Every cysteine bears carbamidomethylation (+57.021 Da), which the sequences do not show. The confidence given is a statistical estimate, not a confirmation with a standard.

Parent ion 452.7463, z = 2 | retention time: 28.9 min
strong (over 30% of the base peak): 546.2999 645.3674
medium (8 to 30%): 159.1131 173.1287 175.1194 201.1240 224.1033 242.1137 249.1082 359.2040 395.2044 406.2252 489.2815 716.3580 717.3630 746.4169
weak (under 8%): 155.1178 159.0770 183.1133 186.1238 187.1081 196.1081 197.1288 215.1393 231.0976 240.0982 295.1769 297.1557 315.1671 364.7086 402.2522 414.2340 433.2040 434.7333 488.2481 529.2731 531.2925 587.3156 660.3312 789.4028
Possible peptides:
#1 GTTVGNSLR (secure, 99%)
Mods: none | Chemical formula: C36H65N13O14 | Matched intensity: 59% | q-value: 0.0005 | From protein: DNA-directed RNA polymerase subunit alpha (rpoA, O66483) | Location: 33-41 | Organism: Aquifex aeolicus | Peptide ends: one end was not made by the enzyme | Order not fixed by the main ion series: G1-T2, N6-L8
Peak identities: y1 at 175.1194, y4 at 489.2815, y5 at 546.2999, y6 at 645.3674, y7 at 746.4169, b2 at 159.0770, y5-NH3 at 529.2731, y7-H2O++ at 364.7086, b3-H2O at 242.1137, TV-CO internal at 173.1287, TV-H2O internal at 183.1133, TV internal at 201.1240, NSL-H2O internal at 297.1557, NSL internal at 315.1671

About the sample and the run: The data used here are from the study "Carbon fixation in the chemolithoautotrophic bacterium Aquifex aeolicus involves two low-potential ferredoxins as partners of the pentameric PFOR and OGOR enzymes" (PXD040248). The specimen is from Aquifex aeolicus. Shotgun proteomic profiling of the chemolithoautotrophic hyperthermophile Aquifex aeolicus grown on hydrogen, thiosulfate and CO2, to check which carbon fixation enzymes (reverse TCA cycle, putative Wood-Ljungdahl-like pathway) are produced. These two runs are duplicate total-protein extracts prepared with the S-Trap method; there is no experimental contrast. Conditions of this sample: strain: VF5; material: cells; medium: SME mineral medium with thiosulfate under H2/CO2; time: late exponential phase; extract: total protein extract (5% SDS), S-Trap digestion. The protease used was trypsin. Acquisition: HCD on Q Exactive.